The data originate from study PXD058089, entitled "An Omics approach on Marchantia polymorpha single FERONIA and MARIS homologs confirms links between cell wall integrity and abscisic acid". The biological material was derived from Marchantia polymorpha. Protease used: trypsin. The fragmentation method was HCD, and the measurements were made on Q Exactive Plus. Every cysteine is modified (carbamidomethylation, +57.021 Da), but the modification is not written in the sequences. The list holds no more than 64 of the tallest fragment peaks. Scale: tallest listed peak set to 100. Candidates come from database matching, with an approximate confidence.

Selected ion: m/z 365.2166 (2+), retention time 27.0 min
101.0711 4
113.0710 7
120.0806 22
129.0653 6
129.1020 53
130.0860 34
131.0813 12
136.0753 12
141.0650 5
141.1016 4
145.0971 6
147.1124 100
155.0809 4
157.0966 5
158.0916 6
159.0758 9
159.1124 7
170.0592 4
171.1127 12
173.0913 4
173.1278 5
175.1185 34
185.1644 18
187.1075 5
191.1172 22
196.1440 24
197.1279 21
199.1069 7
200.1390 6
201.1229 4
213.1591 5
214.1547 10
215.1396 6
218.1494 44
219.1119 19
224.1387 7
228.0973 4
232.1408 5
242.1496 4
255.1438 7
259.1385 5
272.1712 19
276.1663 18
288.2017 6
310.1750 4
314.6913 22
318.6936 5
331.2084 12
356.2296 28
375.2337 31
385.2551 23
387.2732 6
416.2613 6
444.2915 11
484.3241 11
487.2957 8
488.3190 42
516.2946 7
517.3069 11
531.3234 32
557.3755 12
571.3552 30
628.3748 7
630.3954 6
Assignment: TPSIVGR
Probability correct: 0.95
Modified residues: none
Theoretical neutral mass: 728.4181 Da
Backbone bonds with an ion: 6 of 6
Identified fragments: y1-NH3 (158.0916); a2 (171.1127); y1 (175.1185); b2 (199.1069); y2 (232.1408); y6++ (314.6913); y3 (331.2084); y4 (444.2915); y5 (531.3234); y6 (628.3748)